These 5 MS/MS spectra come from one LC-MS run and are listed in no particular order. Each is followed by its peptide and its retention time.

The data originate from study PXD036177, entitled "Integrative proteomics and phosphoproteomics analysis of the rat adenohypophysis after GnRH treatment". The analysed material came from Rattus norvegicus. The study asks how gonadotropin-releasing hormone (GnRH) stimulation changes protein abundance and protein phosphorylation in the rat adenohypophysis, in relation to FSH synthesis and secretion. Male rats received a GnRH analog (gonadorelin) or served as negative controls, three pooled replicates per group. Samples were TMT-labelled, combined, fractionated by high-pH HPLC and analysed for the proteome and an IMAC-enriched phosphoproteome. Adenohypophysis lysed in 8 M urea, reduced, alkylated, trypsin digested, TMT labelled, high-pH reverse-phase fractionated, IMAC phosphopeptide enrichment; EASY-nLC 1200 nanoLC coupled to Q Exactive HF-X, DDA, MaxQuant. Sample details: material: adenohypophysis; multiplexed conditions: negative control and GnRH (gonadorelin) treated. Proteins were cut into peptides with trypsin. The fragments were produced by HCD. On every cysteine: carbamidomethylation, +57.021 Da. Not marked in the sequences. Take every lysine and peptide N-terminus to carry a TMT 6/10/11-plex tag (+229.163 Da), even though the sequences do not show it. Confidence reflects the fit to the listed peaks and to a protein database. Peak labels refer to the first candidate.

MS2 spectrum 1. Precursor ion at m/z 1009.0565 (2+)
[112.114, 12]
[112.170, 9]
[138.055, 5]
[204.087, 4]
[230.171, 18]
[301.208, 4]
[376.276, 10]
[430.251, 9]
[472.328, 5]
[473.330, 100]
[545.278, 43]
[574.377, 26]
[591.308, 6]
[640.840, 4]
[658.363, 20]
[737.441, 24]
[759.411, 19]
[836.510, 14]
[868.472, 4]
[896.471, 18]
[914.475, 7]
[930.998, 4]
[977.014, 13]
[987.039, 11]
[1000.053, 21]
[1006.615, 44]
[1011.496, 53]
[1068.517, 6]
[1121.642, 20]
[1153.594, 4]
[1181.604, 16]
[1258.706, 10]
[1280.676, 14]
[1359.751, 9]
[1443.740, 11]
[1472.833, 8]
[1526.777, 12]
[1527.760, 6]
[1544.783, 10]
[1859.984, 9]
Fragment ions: y1 376.276; y2 473.330; y3 574.377; y4 737.441; y5 836.510; y7 1006.615; y8 1121.642; y9 1258.706; y10 1359.751; y11 1472.833; b1 301.208; b2 430.251; b3 545.278; b4 658.363; b5 759.411; b6 896.471; b7 1011.496; b8 1068.517; b9 1181.604; b9++ 591.308; b10 1280.676; b10++ 640.840; b11 1443.740; b12 1544.783; b12-H2O 1526.777; b12-NH3 1527.760; a6 868.472; parent-H2O++ 1000.053; whole tag 230.171
Peptide candidates:
1. AEDITHN(deam)GIVYTPK	99%
Elution time: 34.3 minutes

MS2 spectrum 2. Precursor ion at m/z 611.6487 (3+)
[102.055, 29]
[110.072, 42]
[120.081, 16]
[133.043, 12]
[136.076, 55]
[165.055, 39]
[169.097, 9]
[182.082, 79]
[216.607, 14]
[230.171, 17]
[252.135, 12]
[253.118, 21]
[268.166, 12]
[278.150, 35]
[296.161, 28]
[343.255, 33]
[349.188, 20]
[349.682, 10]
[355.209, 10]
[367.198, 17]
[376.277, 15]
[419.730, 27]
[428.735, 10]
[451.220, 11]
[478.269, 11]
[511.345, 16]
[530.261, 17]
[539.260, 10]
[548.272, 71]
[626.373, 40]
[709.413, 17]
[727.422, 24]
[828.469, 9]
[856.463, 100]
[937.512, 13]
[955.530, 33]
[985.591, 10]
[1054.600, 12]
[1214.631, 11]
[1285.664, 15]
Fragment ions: y1 182.082; y2 253.118; y4 451.220; y5 548.272; b1 343.255; b3 511.345; b4 626.373; b5 727.422; b6 856.463; b7 955.530; b8 1054.600; b9 1214.631; b10 1285.664; y5-H2O 530.261; b5-H2O 709.413; b7-H2O 937.512; a6 828.469; int. PA 169.097; int. PPT-H2O 278.150; int. PPT 296.161; int. APPT 367.198; immonium E 102.055; immonium C(cam) 133.043; immonium Y 136.076; whole tag 230.171
Peptide candidates:
1. LPADTEVVCAPPTAY	99%
Elution time: 46.6 minutes

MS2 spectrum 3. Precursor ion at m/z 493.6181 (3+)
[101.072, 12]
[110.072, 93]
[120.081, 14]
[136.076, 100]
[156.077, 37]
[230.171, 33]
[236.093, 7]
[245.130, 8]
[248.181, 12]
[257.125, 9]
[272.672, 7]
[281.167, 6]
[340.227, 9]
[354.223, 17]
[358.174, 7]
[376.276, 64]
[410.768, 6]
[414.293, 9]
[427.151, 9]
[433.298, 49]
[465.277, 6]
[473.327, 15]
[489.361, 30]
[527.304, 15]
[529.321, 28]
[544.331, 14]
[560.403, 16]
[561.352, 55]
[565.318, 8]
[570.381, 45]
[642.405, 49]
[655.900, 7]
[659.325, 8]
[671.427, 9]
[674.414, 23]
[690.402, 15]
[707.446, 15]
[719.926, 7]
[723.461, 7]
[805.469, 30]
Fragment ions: y1 156.077; y2 257.125; y3 358.174; y6 659.325; b3 570.381; b4 707.446; b4++ 354.223; b5++ 410.768; immonium H 110.072; whole tag 230.171
Peptide candidates:
1. ILNHIMAVTTH	99%
Elution time: 42.3 minutes

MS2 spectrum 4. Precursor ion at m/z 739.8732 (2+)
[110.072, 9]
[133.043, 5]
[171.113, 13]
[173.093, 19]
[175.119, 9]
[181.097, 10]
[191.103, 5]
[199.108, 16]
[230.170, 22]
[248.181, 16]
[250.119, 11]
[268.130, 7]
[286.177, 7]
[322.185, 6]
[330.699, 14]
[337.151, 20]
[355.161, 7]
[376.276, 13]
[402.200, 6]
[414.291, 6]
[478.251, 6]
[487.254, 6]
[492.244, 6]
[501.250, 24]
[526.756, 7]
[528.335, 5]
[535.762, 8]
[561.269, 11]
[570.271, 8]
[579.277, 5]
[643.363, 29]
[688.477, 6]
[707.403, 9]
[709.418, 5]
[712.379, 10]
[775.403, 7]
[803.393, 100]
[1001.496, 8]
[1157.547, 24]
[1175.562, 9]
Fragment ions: y2 191.103; y5 478.251; b2 414.291; b3 528.335; b4 643.363; b5 803.393; b7 1001.496; b9 1175.562; y2-H2O 173.093; y3-H2O 286.177; b9-H2O 1157.547; a5 775.403; int. PT-CO 171.113; int. PT-H2O 181.097; int. PT 199.108; immonium C(cam) 133.043; whole tag 230.170
Peptide candidates:
1. AINDCPTSSLAT	99%
Elution time: 32.0 minutes

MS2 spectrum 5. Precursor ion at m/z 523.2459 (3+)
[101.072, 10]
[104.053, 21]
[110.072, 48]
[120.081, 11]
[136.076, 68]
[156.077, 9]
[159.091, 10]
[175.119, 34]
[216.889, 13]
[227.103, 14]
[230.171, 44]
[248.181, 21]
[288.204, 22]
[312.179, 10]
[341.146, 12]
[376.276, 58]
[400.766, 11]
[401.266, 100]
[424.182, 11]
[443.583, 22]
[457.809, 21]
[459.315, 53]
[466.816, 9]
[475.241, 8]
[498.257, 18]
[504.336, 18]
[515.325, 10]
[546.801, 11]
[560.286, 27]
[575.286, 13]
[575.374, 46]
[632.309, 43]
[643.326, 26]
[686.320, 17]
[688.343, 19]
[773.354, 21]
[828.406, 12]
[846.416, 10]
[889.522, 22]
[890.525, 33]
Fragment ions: y1 175.119; y2 312.179; y3 498.257; y5 686.320; y6 773.354; b3 575.286; b4 632.309; immonium M 104.053; immonium H 110.072; immonium Y 136.076; immonium W 159.091; whole tag 230.171
Peptide candidates:
1. ETN(deam)GYSGMWHR	95%
Elution time: 25.4 minutes